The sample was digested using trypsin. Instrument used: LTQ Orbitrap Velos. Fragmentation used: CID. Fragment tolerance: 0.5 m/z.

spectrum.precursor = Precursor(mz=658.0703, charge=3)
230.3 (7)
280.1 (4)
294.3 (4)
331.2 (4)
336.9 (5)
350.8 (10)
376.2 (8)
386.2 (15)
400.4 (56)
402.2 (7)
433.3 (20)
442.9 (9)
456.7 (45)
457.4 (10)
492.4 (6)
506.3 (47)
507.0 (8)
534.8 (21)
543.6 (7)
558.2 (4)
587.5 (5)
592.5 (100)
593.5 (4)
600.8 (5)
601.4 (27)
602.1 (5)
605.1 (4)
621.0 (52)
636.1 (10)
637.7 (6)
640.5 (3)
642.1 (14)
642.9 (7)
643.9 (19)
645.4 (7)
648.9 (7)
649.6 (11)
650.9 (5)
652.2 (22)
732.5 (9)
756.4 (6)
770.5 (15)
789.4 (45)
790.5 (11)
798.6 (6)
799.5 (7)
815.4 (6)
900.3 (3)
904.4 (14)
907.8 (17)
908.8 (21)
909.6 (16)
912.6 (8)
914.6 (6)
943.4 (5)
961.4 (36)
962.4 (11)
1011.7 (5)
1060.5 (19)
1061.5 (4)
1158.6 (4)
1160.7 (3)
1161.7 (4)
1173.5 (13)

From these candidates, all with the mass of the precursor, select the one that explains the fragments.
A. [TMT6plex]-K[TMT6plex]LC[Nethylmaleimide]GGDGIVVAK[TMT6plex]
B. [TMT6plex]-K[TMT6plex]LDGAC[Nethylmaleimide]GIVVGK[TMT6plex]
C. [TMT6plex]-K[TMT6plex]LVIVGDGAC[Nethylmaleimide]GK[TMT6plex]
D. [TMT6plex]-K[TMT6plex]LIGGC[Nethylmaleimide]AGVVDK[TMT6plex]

C

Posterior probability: 0.99
Peaks accounted for: b1^2 (294.3), y3^2 (331.2), b2^2 (350.8), y1 (376.2), b3^2 (400.4), y2 (433.3), b4^2 (456.7), b5^2 (506.3), b6^2 (534.8), b7^2 (592.5), b8^2 (621.0), precursor-18^3 (652.2), y4 (732.5), b10^2 (770.5), y5 (789.4), y5+i (790.5), y6 (904.4), b4 (912.6), y7-18 (943.4), y7 (961.4), y7+i (962.4), b5 (1011.7), y8 (1060.5), y8+i (1061.5), y9 (1173.5)